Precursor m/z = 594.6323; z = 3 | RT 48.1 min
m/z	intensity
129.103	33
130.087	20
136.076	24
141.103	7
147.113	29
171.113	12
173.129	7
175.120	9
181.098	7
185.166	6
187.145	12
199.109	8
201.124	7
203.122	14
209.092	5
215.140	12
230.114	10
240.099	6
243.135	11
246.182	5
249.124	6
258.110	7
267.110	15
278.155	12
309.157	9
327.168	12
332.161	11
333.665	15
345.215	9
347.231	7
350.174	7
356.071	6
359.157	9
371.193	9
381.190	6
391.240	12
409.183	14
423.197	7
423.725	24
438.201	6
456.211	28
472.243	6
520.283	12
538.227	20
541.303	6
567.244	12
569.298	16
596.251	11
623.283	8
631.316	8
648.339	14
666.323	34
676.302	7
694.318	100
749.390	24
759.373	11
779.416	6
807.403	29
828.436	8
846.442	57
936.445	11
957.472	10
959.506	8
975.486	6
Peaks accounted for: b7 (694.318), y7 (846.442), a7 (666.323), y1-18 (129.103), b8 (807.403), y1 (147.113), int. EPTQ (456.211), y7^2+ (423.725), y6 (749.390), b5 (538.227), y1-17 (130.087), int. PTQEL (569.298), int. EH (267.110), b4 (409.183), y5 (648.339), int. PTQ (327.168), int. PT-28 (171.113), y2 (278.155), int. IE-28 (215.140), y3 (391.240), y4 (520.283), b9 (936.445), int. IE (243.135), int. TQ (230.114), y8-18 (957.472), int. PTQ-18 (309.157), int. TQE (359.157), int. QEL (371.193), y5-17 (631.316), int. PT (199.109), y7-18 (828.436), int. QE (258.110), int. PT-18 (181.098), int. HEGV (423.197), b7-18 (676.302), a4 (381.190), int. TQEL (472.243), y8 (975.486), int. QE-18 (240.099)
Shortlist:
1. AAEHEGVIEPTQELMK (0.99)
Calculated mass: 1780.8665 Da | Mass error: +4.8 ppm | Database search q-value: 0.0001 | Neutral mass: 1780.875 Da | Order not shown by the fragments: A1-H4, G6-V7

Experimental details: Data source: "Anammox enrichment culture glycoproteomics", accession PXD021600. Organisms in this study: Candidatus Kuenenia stuttgartensis and Candidatus Brocadia sapporoensis. Sample conditions: material: enrichment culture biomass. Proteins were cut into peptides with trypsin. Fragmentation was carried out by HCD, with Q Exactive as the instrument.